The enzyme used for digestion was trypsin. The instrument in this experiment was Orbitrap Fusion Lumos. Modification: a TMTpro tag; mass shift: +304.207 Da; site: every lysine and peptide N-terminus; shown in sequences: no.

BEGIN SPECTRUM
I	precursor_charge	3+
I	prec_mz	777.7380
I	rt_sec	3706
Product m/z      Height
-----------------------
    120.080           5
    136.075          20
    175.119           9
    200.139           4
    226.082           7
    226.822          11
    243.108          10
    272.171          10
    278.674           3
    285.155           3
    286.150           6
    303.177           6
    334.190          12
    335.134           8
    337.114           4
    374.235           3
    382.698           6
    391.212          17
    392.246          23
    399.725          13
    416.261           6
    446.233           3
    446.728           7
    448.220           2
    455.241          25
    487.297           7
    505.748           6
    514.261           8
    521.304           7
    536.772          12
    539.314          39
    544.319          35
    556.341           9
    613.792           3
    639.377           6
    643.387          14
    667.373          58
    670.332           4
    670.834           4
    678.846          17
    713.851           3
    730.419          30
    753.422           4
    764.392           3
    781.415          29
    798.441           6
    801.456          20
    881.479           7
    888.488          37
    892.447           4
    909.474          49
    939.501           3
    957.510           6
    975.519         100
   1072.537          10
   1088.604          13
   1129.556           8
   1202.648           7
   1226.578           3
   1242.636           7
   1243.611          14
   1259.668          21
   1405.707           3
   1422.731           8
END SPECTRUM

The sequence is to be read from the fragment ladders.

The precursor ion (m/z 777.7380, charge 3+) has a neutral mass of 2330.192 Da.

We read the y series from the C-terminus, starting from water plus a proton (19.018):
y1 175.119: +156.101 = R
y2 303.177: +128.058 = Q
y3 416.261: +113.084 = L/I
y4 487.297: +71.036 = A
y5 544.319: +57.022 = G
y6 643.387: +99.068 = V
y7 730.419: +87.032 = S
y8 801.456: +71.037 = A
y9 888.488: +87.032 = S
y10 975.519: +87.031 = S
y11 1088.604: +113.085 = L/I
y12 1202.648: +114.044 = N
y13 1259.668: +57.020 = G
y14 1422.731: +163.063 = Y
Final y -> MH+: 908.47 = an unresolved gap

Reading the b ions from the N-terminus, with a proton (1.007) as the start:
b1 392.246: +391.239 = S with the terminal +304.21
b2 539.314: +147.068 = F
b3 667.373: +128.059 = Q
b4 781.415: +114.042 = N
b5 909.474: +128.059 = Q
b6 1072.537: +163.063 = Y
b7 1129.556: +57.019 = G
b8 1243.611: +114.055 = N

The assignment is SFQNQYGNISSASVGAIQR, and calculation gives its mass as 2330.194 Da. The mass differences alone cannot distinguish L from I.

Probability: 99%
Fragment assignments: [(120.080, "immonium F"), (136.075, "immonium Y"), (175.119, "y1"), (243.108, "int. QN"), (285.155, "int. GNI"), (286.150, "y2-NH3"), (303.177, "y2"), (335.134, "int. YGN"), (392.246, "b1"), (416.261, "y3"), (448.220, "int. YGNI"), (487.297, "y4"), (521.304, "b2-H2O"), (539.314, "b2"), (544.319, "y5"), (639.377, "a3"), (643.387, "y6"), (667.373, "b3"), (730.419, "y7"), (753.422, "a4"), (764.392, "b4-NH3"), (781.415, "b4"), (801.456, "y8"), (881.479, "a5"), (888.488, "y9"), (892.447, "b5-NH3"), (909.474, "b5"), (957.510, "y10-H2O"), (975.519, "y10"), (1072.537, "b6"), (1088.604, "y11"), (1129.556, "b7"), (1202.648, "y12"), (1226.578, "b8-NH3"), (1242.636, "y13-NH3"), (1243.611, "b8"), (1259.668, "y13"), (1405.707, "y14-NH3"), (1422.731, "y14")]